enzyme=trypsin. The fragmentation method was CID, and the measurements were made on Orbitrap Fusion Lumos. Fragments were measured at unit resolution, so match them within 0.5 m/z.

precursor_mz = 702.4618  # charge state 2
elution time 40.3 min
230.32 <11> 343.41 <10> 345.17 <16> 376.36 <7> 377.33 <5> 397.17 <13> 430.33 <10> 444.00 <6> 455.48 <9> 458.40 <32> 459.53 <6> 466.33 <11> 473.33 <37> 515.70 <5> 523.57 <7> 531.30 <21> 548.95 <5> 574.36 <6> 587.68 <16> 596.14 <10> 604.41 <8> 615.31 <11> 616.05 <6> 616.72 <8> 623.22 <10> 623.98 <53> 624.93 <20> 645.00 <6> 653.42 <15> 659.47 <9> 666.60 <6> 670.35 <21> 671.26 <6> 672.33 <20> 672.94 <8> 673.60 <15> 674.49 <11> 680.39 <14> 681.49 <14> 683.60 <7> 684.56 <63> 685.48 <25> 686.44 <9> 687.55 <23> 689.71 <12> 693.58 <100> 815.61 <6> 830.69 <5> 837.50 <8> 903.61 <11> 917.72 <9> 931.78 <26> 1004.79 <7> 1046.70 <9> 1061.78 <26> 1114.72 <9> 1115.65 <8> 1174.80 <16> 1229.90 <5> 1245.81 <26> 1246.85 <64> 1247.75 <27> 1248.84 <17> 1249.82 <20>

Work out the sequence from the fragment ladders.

The precursor m/z of 702.4618 at charge 2+ translates to a neutral mass of 1402.909 Da.

The y ladder begins at 19.018 (water plus a proton) and is read from the C-terminus:
y1 376.36: +357.34 = K(+229.16)
y2 473.33: +96.97 = P
y3 830.69: +357.36 = K(+229.16)
y4 917.72: +87.03 = S
y5 1004.79: +87.07 = S
y6 1061.78: +56.99 = G
Remainder from the last y ion to MH+: 342.14 = L/I with the terminal +229.16

Series: b; read from: N-terminus; start: a proton (1.007):
b1 343.41: +342.40 = L/I with the terminal +229.16
b 574.36: +230.95 = a gap, perhaps A + C(+57.02)
b 931.78: +357.42 = K(+229.16)
Last b -> MH+ - H2O (whole peptide): 454.13 = a gap, perhaps K(+229.16) + P

The matching peptide is (tmt)-LGSSK(tmt)PK(tmt); 1402.912 Da is its calculated mass. The ladders do not distinguish L from I.

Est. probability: 98%
Assigned peaks: b1 (343.41); y1 (376.36); y2-H2O (455.48); y2 (473.33); b4 (574.36); precursor-H2O^2 (693.58); y3 (830.69); y4 (917.72); b5 (931.78); y5 (1004.79); y6 (1061.78)